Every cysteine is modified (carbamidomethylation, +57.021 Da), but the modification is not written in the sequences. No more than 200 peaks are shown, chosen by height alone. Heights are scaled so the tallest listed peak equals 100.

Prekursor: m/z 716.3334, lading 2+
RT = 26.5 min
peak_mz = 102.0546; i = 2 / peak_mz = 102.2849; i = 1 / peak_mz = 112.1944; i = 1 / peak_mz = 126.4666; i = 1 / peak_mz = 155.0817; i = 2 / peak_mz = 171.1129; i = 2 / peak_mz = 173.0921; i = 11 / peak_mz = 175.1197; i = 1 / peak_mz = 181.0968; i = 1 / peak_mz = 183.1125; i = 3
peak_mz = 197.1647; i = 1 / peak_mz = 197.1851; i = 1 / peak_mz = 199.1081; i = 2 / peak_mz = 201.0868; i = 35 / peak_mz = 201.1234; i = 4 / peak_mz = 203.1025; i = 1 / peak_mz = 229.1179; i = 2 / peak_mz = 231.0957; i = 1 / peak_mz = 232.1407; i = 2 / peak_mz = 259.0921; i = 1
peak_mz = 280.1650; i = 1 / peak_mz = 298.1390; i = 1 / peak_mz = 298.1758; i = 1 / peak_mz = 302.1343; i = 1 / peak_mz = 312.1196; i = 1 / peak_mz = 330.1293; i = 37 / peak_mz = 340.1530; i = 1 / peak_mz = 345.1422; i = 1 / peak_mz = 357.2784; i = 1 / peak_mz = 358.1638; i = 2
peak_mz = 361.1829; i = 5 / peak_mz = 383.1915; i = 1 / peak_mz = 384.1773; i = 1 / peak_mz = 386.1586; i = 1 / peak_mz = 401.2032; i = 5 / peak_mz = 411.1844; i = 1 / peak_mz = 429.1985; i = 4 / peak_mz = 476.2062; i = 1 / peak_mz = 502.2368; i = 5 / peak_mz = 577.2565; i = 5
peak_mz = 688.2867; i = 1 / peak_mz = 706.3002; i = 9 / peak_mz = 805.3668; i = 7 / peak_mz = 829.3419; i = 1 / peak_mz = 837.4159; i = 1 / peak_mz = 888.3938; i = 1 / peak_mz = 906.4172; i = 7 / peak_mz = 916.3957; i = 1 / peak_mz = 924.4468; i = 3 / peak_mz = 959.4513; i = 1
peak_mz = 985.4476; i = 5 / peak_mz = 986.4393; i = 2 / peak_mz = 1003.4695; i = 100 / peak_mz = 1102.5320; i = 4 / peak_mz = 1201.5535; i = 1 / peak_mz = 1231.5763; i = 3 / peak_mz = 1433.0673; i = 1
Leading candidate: AEEVPTVETDEGR [confident, 99%]
Formula: C58H94N16O26 | Theoretical neutral mass: 1430.6525 Da | Precursor error: -0.2 ppm | Protein match: Pirin (SMACR_08247, A0A8S8ZRB2) | Location: 233-245 | Protein's organism: Sordaria macrospora | Neutral mass: 1430.652 Da | Residues the ladder does not order: A1-E2
Peak identities: 102.05: Imm-E, 171.11: internal-PT-CO, 173.09: a2, 175.12: y1, 181.10: internal-PT-H2O, 183.11: internal-TV-H2O, 199.11: internal-PT, 201.09: b2, 201.12: internal-TV, 203.10: internal-ET-CO, 229.12: internal-EV, 231.10: internal-ET, 232.14: y2, 259.09: internal-EE, 280.17: internal-VPT-H2O, 298.18: internal-VPT, 302.13: a3, 312.12: b3-H2O, 330.13: b3, 345.14: y6-NH3++, 361.18: y3, 401.20: a4, 411.18: b4-H2O, 429.20: b4, 476.21: y4, 502.24: y9++, 577.26: y5, 688.29: y6-H2O, 706.30: y6, 805.37: y7, 906.42: y8, 985.45: y9-H2O, 1003.47: y9, 1102.53: y10, 1231.58: y11

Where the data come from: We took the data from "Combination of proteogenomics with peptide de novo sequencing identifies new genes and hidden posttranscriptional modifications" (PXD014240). The sample was sourced from Sordaria macrospora. The sample: strain: R19027 (wild type); genotype: wild type; genome: PRJNA391581; material: mycelium; time: 7 days; medium: BMM liquid medium; method: trypsin digestion, pH 8. Protease for the digest: trypsin.